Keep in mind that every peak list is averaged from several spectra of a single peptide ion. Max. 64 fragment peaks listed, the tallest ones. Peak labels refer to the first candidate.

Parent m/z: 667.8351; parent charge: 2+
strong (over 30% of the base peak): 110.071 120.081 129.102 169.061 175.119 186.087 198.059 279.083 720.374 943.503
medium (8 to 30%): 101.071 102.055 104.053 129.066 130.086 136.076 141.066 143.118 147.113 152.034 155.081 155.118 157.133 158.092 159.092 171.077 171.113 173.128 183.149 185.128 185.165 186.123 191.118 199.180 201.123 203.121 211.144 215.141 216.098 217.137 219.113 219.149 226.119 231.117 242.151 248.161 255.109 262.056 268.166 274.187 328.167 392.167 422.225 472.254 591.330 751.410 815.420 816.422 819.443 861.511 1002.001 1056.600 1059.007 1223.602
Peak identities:
ion	m/z
y1 +R	175.119
y2 +V	274.187
y8	943.503
y8(2+)	472.254
b2 +MM[+15.9949]	279.083
b3 +I	392.167
y1-NH3	158.092
b3-CH4SO	328.167
imm. E	102.055
imm. M	104.053
Putative peptide: MM[+15.9949]IPMVNEVVR
P(correct): 0.55
Next best: M[+15.9949]MIPMVNEVVR (0.35)
The doubt is over which residue is modified.

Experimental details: The biological source of the sample is Escherichia coli. Spectra were acquired by HCD fragmentation.